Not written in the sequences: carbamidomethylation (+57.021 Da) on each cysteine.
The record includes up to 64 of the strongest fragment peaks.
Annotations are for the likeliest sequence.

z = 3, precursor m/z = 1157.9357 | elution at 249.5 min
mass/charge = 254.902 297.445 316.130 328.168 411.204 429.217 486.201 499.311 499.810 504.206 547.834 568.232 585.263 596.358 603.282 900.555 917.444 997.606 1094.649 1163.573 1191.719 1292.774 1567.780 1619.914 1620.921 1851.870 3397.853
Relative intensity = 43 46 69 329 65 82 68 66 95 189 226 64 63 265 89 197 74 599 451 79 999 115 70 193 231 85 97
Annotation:
y_11+: 1191.72
y_9+: 997.61
y_10+: 1094.65
PMV internal: 328.17
y_11++: 596.36
y_15+ M+1: 1620.92
y_10++: 547.83
y_8+: 900.56
y_15+: 1619.91
b_4+: 504.21
y_12+: 1292.77
y_9++ M+1: 499.81
b_5+: 603.28
b_16+: 1851.87
PMVT internal: 429.22
b_8+: 917.44
WE internal: 316.13
b_4-H2O+: 486.20
y_9++: 499.31
b_5-H2O+: 585.26
Suggested sequence: STWEVISNSEDFKNTIPMVTPPPPPVFSLLK as its M+1 isotope
Probability correct: 0.90
PTMs: none; Elemental formula: C161H248N36O47S; Theoretical neutral mass: 3469.7843 Da; Protein: Calcium-activated chloride channel regulator 4 (CLCA4, Q14CN2); Observed mass: 3470.785 Da (M+1 peak); Order not fixed by the main ion series: S1-E4, I6-N8, S9-I16, P17-V19, P24-K31

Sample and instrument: Organism: Homo sapiens. Sample details: material: colon mucosa biopsy; clinical group: rheumatoid arthritis, gastrointestinal healthy; method: label-free LC-MS/MS, Q Exactive Plus, positive DDA. The enzyme used for digestion was trypsin. Fragment ions were generated by HCD.